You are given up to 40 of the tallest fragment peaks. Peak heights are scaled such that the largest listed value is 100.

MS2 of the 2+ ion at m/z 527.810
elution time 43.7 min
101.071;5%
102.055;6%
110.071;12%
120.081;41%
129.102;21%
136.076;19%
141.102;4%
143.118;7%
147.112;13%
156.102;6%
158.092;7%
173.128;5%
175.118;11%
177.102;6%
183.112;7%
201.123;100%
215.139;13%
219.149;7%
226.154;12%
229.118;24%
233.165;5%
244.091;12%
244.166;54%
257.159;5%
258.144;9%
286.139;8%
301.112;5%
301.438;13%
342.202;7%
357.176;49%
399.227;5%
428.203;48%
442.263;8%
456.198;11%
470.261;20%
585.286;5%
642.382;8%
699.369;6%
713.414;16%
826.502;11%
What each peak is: y1-H2O (129.102) | y1 (147.112) | a2 (201.123) | y2-H2O (226.154) | b2 (229.118) | y2 (244.166) | b3 (342.202) | int. LAD[Carbamidomethyl] (357.176) | int. ILAD[Carbamidomethyl] (470.261) | b5 (585.286) | y5 (642.382) | y6 (713.414) | y7 (826.502)
Best hit: DILAD[Carbamidomethyl]LIPK
Conf.: moderate, 75%
Alternative assignments: other, very weak, 25%
Measured neutral mass: 1053.605 Da

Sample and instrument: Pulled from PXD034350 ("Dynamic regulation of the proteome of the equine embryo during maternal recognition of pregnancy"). Material from Equus caballus was analysed. Experimental condition: material: embryo (conceptus). The proteins had been digested by trypsin. Note that the data were acquired on Q Exactive HF with HCD fragmentation.